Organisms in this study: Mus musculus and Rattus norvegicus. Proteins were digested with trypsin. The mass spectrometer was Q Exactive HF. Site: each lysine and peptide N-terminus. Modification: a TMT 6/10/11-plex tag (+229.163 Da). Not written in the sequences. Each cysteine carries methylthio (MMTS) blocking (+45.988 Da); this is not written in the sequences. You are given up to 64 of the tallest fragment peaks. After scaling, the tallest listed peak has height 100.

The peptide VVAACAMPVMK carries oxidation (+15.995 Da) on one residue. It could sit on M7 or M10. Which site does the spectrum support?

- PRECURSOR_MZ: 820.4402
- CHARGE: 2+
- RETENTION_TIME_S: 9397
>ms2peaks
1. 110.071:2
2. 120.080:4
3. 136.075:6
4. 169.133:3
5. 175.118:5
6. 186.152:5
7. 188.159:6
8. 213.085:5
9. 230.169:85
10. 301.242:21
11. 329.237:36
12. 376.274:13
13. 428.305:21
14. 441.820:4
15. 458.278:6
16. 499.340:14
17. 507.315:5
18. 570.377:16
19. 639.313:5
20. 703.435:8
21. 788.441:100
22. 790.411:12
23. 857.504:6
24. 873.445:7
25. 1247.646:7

The site is M7, that is, VVAACAM[Oxidation]PVMK. What is seen for y2 at 507.315 and y4 at 703.435 fits M7 and does not fit M10.

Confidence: very high
Peak annotations:
* 230.169 = cleaved tag
* 301.242 = a1
* 329.237 = b1
* 376.274 = y1
* 428.305 = b2
* 499.340 = b3
* 507.315 = y2
* 570.377 = b4
* 703.435 = y4
* 788.441 = parent-64(2+)
* 790.411 = b6
* 857.504 = y6-64
* 873.445 = b7-64
* 1247.646 = y10-64